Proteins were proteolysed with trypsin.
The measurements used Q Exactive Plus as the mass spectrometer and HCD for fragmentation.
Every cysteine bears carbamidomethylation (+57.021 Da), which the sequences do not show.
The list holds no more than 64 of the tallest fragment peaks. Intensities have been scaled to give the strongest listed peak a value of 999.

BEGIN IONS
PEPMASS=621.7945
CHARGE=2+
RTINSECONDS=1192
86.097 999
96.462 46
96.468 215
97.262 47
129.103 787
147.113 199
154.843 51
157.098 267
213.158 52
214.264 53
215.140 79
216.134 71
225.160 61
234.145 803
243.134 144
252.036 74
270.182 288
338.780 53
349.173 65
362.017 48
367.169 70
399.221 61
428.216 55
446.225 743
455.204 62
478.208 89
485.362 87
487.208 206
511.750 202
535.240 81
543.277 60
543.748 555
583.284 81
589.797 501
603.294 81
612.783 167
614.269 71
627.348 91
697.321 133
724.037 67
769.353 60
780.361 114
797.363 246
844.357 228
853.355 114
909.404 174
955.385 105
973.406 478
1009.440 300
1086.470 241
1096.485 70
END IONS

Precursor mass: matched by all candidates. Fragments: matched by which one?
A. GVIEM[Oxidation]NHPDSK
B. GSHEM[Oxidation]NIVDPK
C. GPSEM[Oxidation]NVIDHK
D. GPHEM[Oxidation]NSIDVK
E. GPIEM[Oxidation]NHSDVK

GVIEM[Oxidation]NHPDSK, candidate A. Ion matches (b and y): 16 for A, 2 for B, 2 for C, 2 for D and 2 for E.

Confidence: 0.99
Fragment annotation: [(86.097, "imm(L/I)"), (234.145, "y2"), (129.103, "a2"), (446.225, "y4"), (543.748, "y9^2"), (589.797, "precursor-64^2"), (973.406, "y8"), (1009.440, "b9"), (270.182, "b3"), (157.098, "b2"), (797.363, "b7"), (844.357, "y7"), (487.208, "y8^2"), (511.750, "y9-64^2"), (147.113, "y1"), (909.404, "y8-64"), (612.783, "precursor-18^2"), (243.134, "internal IE"), (697.321, "y6"), (780.361, "y7-64"), (955.385, "y8-18"), (583.284, "y5"), (535.240, "y9-17^2"), (215.140, "internal IE-28"), (216.134, "y2-18"), (1096.485, "b10"), (349.173, "y3"), (455.204, "y8-64^2"), (399.221, "b4"), (428.216, "y4-18"), (213.158, "internal VI")]